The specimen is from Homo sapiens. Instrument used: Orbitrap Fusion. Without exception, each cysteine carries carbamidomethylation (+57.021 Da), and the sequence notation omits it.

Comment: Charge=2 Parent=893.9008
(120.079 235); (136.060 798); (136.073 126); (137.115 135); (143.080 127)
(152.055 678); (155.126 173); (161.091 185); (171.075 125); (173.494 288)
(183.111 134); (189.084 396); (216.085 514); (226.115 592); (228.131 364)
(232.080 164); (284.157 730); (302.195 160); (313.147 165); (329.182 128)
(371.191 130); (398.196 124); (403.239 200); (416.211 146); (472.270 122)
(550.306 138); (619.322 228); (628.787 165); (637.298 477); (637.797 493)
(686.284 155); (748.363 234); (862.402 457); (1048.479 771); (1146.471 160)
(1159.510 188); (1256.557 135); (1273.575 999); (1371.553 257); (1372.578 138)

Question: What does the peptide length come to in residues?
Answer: Residues: 14.

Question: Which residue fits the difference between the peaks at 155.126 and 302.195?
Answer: The separation is 147.069, consistent with phenylalanine (F) at residue mass 147.068.

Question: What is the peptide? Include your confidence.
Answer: STLNPQWNES(+79.97)FTFK(+8.01)
Certainty: very strong, 99%

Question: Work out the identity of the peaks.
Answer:
120.079 imm F
137.115 y1-18
155.126 y1
161.091 a2
171.075 b2-18
189.084 b2
226.115 internal PQ
228.131 internal LN
284.157 b3-18
302.195 y2
329.182 internal TLN
398.196 b4-18
403.239 y3
416.211 b4
550.306 y4
619.322 y5-98
637.298 y10-98^2
637.797 y10-98^2 isotope
686.284 y10^2
748.363 y6-98
862.402 y7-98
1048.479 y8-98
1146.471 y8
1273.575 y10-98
1371.553 y10
1372.578 y10 isotope

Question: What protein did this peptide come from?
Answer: Protein kinase C alpha type (PRKCA, P17252), residues 217 to 230.

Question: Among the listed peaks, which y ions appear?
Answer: y1, y2, y3, y4, y8 and y10.

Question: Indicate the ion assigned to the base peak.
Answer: mz=1273.575; ion=y10-98; description=the last 10 residues (PQWNESFTFK), charge 1+ after loss of phosphoric acid

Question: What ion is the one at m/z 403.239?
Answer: You are looking at y3 at m/z 403.239, which corresponds to the last 3 residues (TFK), charge 1+.